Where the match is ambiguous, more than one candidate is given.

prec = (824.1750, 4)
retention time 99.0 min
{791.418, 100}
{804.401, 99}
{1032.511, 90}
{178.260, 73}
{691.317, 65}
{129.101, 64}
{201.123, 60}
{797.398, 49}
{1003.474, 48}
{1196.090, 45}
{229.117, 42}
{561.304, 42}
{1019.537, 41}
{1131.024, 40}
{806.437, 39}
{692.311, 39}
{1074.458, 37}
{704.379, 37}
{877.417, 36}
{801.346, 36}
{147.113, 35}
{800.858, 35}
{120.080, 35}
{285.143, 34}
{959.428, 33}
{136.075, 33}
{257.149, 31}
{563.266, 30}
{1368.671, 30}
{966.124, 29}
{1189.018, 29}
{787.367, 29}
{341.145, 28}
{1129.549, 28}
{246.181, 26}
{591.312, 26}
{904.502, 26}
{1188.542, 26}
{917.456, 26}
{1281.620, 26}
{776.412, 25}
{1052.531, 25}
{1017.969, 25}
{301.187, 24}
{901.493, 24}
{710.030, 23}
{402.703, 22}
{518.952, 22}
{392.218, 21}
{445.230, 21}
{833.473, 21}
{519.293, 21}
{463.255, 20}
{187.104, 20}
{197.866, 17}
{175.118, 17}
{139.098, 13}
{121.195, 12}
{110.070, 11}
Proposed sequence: DLKPENILLHQSGHVMLSDFDLSIQATGSK
Confidence: 0.90
Not ruled out: none in contention
Chemical formula: C144H233N39O47S; Precursor mass error: -1.6 ppm; Intensity explained: 34%; Bonds covered: 13 of 29; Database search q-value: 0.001
Peak annotations:
{791.418, 100} [y8]
{804.401, 99} [none]
{1032.511, 90} [none]
{178.260, 73} [none]
{691.317, 65} [none]
{129.101, 64} [y1-H2O]
{201.123, 60} [a2]
{797.398, 49} [b21+++]
{1003.474, 48} [none]
{1196.090, 45} [none]
{229.117, 42} [b2]
{561.304, 42} [b15+++]
{1019.537, 41} [y10]
{1131.024, 40} [none]
{806.437, 39} [none]
{692.311, 39} [none]
{1074.458, 37} [none]
{704.379, 37} [none]
{877.417, 36} [none]
{801.346, 36} [none]
{147.113, 35} [y1]
{800.858, 35} [none]
{120.080, 35} [F immonium]
{285.143, 34} [none]
{959.428, 33} [none]
{136.075, 33} [none]
{257.149, 31} [none]
{563.266, 30} [none]
{1368.671, 30} [y13]
{966.124, 29} [none]
{1189.018, 29} [none]
{787.367, 29} [none]
{341.145, 28} [int PEN]
{1129.549, 28} [y21++]
{246.181, 26} [none]
{591.312, 26} [y6]
{904.502, 26} [y9]
{1188.542, 26} [none]
{917.456, 26} [none]
{1281.620, 26} [y12]
{776.412, 25} [none]
{1052.531, 25} [none]
{1017.969, 25} [none]
{301.187, 24} [none]
{901.493, 24} [none]
{710.030, 23} [b19+++]
{402.703, 22} [none]
{518.952, 22} [none]
{392.218, 21} [y4]
{445.230, 21} [none]
{833.473, 21} [none]
{519.293, 21} [none]
{463.255, 20} [y5]
{187.104, 20} [none]
{197.866, 17} [none]
{175.118, 17} [none]
{139.098, 13} [none]
{121.195, 12} [none]
{110.070, 11} [H immonium]

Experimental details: Sample details: organism: Saccharomyces cerevisiae. The protease used was trypsin. Fragmentation by HCD.